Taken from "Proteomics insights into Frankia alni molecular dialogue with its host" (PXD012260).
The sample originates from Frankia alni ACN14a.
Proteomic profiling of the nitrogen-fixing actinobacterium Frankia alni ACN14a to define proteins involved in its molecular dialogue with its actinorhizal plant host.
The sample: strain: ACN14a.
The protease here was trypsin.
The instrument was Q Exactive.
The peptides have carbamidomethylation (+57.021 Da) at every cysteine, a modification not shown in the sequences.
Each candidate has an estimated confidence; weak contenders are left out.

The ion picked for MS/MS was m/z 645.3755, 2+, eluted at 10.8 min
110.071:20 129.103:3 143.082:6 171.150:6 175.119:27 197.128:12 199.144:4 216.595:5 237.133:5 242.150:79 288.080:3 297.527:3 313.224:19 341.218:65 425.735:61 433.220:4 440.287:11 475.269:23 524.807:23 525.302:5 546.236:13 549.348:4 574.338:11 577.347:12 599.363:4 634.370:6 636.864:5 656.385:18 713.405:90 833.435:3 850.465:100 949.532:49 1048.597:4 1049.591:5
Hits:
1. AAVVVHGGPAAGKR (0.99)
Modifications: none
Mass error: +0.0 ppm
Intensity explained: 93%
Cleavages seen: 8 of 13
Protein: 3-hydroxyacyl-CoA dehydrogenase (FRAAL3974, Q0RIQ1)
Fragment ions: 850.465 y9, 713.405 y8, 242.150 b3, 341.218 b4, 425.735 y9 2+, 949.532 y10, 175.119 y1, 475.269 y10 2+, 524.807 y11 2+, 110.071 immonium H, 313.224 a4, 656.385 y7, 577.347 b6, 574.338 y12 2+, 440.287 b5, 171.150 int(VV-CO), 634.370 b7, 143.082 b2, 636.864 precursor-NH3 2+, 237.133 int(VH), 1049.591 y11 M+1, 599.363 y6, 1048.597 y11, 549.348 a6, 199.144 int(VV), 833.435 y9-NH3